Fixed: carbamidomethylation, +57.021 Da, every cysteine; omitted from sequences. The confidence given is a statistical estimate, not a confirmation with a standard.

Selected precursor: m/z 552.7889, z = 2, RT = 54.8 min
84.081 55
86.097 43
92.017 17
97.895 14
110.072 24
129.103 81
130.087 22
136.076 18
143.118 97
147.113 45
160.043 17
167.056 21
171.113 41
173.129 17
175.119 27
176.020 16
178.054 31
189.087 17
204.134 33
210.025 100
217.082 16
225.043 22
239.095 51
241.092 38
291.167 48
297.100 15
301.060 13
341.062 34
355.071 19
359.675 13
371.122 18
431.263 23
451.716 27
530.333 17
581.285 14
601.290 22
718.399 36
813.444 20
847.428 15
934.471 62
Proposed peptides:
1) AVSEGMVGQVK (confidence 99%)
Calculated mass: 1103.5645 Da
Share of listed intensity explained: 39%
Backbone bonds with an ion: 6 of 10
Residues whose order the peaks leave open: A1-V2, G5-M6, G8-V10
Peaks accounted for: y(1)+ (147.113), y(4)+ (431.263), y(5)+ (530.333), y(7)+ (718.399), y(8)+ (847.428), y(9)+ (934.471), b(2)+ (171.113), y(1)-H2O+ (129.103), y(1)-NH3+ (130.087), a(2)+ (143.118), immonium K-NH3 (84.081)

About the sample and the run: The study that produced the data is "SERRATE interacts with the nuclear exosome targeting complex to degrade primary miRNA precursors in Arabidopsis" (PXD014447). Material from Arabidopsis thaliana was analysed. Protease: trypsin. The mass spectrometer used for acquisition was Q Exactive.